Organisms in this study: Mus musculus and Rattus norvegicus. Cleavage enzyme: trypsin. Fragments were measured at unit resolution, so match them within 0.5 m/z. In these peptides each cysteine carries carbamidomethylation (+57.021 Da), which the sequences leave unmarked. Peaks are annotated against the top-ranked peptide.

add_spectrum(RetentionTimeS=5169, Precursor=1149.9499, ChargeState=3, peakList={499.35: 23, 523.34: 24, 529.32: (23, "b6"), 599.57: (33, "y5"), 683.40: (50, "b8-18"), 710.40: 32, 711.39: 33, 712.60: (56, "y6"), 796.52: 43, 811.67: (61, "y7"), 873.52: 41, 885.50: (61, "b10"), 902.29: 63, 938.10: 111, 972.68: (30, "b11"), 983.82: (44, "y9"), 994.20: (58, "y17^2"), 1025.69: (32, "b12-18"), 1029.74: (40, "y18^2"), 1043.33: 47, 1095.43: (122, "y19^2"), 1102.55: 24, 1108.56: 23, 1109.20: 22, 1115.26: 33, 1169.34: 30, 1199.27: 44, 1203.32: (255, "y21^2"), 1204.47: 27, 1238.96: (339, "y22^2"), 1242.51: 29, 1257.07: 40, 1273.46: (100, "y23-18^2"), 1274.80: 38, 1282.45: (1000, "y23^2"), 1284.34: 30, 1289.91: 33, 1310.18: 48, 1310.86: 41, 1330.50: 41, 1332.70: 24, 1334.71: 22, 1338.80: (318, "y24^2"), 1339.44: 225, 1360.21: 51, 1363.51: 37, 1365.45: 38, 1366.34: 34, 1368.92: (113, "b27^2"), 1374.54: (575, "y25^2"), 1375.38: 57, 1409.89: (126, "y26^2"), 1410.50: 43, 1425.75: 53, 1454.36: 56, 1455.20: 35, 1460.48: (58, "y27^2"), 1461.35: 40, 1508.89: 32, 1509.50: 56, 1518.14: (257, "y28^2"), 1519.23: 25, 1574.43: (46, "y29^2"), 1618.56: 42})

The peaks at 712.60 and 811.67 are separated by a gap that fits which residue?
Subtraction gives 99.07, which matches the residue mass of valine (V) (99.07).

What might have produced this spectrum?
1. AAASLDTAALSATDMALALNRYLCTAVLPLLTR - secure